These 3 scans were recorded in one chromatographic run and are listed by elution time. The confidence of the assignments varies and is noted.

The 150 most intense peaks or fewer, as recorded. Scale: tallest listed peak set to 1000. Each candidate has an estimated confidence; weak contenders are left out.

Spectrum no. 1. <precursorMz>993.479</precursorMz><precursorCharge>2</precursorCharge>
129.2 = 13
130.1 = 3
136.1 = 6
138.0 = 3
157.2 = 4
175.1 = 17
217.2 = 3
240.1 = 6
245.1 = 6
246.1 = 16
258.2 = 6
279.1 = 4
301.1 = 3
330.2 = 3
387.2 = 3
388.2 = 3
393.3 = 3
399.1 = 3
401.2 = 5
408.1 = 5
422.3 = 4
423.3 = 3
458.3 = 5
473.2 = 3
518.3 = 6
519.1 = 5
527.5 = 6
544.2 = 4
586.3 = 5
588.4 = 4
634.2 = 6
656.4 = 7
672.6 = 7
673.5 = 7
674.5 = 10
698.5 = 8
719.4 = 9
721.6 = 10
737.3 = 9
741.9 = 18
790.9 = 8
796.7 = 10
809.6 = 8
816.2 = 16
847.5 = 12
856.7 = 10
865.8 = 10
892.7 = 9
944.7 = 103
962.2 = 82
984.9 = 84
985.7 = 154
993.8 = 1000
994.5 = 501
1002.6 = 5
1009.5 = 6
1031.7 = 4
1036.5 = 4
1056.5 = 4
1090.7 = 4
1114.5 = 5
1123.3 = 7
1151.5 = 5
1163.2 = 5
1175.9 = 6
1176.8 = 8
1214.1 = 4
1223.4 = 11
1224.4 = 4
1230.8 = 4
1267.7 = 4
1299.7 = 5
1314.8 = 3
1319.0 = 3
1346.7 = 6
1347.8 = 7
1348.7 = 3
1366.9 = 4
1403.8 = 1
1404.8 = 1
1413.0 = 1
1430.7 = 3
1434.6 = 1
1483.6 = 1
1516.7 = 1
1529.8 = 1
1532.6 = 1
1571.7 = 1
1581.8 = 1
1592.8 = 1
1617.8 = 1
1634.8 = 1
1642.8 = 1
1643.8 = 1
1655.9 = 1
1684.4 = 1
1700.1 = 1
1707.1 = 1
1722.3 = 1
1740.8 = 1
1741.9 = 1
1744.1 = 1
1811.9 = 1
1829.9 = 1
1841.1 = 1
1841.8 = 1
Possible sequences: no confident match

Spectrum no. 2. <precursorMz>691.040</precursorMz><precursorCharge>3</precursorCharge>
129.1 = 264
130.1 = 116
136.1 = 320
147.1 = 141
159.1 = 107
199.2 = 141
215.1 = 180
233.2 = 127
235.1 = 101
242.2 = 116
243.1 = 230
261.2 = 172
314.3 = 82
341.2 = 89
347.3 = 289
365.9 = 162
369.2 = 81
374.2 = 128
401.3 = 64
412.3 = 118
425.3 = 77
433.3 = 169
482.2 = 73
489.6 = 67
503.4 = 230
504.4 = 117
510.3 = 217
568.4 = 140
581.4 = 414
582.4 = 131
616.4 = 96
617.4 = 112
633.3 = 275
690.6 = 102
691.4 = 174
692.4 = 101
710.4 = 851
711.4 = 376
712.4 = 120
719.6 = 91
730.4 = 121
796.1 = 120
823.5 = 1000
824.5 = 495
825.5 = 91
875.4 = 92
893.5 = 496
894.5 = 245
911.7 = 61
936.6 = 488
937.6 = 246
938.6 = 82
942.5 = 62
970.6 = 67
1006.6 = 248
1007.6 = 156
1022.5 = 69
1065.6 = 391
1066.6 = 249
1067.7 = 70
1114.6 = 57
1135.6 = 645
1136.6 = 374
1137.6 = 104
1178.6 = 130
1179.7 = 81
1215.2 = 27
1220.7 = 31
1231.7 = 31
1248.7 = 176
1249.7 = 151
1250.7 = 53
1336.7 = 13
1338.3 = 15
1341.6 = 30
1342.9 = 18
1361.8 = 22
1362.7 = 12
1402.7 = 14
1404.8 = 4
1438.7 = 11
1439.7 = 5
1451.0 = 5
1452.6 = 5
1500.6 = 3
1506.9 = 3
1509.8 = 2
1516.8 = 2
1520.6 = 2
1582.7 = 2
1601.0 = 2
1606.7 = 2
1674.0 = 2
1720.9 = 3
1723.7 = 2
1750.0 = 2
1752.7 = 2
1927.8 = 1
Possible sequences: no reliable match

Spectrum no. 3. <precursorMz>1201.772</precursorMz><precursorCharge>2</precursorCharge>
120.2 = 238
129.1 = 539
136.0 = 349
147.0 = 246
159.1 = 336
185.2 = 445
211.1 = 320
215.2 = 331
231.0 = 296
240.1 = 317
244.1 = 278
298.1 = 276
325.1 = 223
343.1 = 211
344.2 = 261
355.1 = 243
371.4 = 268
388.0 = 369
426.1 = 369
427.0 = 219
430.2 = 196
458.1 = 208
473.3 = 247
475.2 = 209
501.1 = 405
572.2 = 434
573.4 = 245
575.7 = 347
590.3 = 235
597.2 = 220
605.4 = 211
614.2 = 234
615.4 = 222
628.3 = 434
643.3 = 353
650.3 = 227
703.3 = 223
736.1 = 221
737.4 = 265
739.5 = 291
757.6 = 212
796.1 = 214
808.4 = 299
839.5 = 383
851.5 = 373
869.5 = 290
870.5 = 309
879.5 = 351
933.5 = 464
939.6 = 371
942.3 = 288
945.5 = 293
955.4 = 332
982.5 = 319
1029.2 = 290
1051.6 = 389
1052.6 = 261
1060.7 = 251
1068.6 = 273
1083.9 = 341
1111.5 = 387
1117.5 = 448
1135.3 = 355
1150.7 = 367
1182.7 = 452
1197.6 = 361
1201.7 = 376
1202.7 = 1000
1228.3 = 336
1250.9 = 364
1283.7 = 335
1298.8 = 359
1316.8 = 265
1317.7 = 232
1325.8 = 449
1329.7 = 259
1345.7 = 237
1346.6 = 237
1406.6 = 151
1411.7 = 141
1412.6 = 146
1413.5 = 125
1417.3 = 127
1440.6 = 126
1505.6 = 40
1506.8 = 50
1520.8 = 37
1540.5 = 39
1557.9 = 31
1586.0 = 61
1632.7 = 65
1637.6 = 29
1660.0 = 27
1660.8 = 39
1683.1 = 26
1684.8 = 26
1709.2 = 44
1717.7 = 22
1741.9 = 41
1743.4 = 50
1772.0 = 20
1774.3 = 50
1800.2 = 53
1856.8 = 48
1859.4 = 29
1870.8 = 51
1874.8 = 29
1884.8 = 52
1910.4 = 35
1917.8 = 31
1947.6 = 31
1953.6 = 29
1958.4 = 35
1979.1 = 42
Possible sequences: unknown

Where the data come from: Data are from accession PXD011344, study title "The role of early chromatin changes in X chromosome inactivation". Sample organism: Mus musculus. Recorded for this sample: strain: TX1072 female embryonic stem cell line or derived clone; material: embryonic stem cell nuclear extract; extract: anti-FLAG immunoprecipitation, on-bead digest. enzyme=trypsin. How were the spectra acquired? On Orbitrap Fusion, using HCD. Fragments were measured at unit resolution, so match them within 0.5 m/z.